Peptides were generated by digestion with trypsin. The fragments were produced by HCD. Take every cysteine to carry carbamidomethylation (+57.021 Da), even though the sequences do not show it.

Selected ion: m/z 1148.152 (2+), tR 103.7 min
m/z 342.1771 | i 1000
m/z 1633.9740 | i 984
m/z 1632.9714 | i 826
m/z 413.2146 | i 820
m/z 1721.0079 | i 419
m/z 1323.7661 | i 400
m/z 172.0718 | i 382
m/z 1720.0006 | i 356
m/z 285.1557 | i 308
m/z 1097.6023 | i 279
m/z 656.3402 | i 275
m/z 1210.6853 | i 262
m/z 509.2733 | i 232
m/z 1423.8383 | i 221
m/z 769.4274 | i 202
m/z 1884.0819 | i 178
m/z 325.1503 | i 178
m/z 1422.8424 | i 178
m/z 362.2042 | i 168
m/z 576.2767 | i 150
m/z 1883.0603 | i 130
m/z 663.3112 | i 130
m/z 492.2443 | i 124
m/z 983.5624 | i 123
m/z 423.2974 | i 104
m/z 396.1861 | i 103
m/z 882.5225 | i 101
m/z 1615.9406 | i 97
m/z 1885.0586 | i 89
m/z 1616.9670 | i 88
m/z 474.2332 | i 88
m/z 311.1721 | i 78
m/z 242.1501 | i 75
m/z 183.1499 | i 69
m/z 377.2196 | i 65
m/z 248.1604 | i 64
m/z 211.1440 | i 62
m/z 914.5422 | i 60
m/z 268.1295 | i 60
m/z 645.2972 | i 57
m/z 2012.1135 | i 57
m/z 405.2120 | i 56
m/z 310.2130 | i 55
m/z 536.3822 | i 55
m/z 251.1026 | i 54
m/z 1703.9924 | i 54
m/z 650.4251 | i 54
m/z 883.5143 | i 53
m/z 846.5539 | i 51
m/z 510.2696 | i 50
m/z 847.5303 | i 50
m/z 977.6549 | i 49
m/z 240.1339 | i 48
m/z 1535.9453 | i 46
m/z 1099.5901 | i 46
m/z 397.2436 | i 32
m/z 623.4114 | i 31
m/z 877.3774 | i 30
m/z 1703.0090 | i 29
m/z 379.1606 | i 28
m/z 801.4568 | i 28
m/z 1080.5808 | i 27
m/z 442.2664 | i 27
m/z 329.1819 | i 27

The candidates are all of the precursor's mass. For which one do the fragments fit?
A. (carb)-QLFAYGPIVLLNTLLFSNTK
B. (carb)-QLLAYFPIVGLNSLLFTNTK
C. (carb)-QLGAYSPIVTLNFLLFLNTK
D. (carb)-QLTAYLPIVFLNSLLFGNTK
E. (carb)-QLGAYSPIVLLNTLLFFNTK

The peptide is (carb)-QLGAYSPIVLLNTLLFFNTK (E). b and y ions with a match: 4 for A, 4 for B, 14 for C, 4 for D and 19 for E.

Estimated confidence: fairly high
Fragment annotation: 172.0718 is b1, 183.1499 is PI-CO internal, 211.1440 is PI internal, 242.1501 is LGA internal, 248.1604 is y2, 251.1026 is YS internal, 268.1295 is b2-NH3, 285.1557 is b2, 310.2130 is PIV internal, 311.1721 is LNT-H2O internal, 325.1503 is b3-NH3, 329.1819 is LNT internal, 342.1771 is b3, 362.2042 is y3, 379.1606 is GAYS internal, 396.1861 is b4-NH3, 397.2436 is SPIV internal, 405.2120 is LGAY internal, 413.2146 is b4, 423.2974 is PIVL internal, 442.2664 is LLNT internal, 492.2443 is y4-NH3, 509.2733 is y4, 536.3822 is PIVLL internal, 576.2767 is b5, 645.2972 is b6-H2O, 650.4251 is PIVLLN internal, 656.3402 is y5, 663.3112 is b6, 769.4274 is y6, 983.5624 is y8, 1080.5808 is y9-NH3, 1097.6023 is y9, 1210.6853 is y10, 1323.7661 is y11, 1422.8424 is y12, 1423.8383 is y12 isotope, 1615.9406 is y14-NH3, 1632.9714 is y14, 1633.9740 is y14 isotope, 1720.0006 is y15, 1721.0079 is y15 isotope, 1883.0603 is y16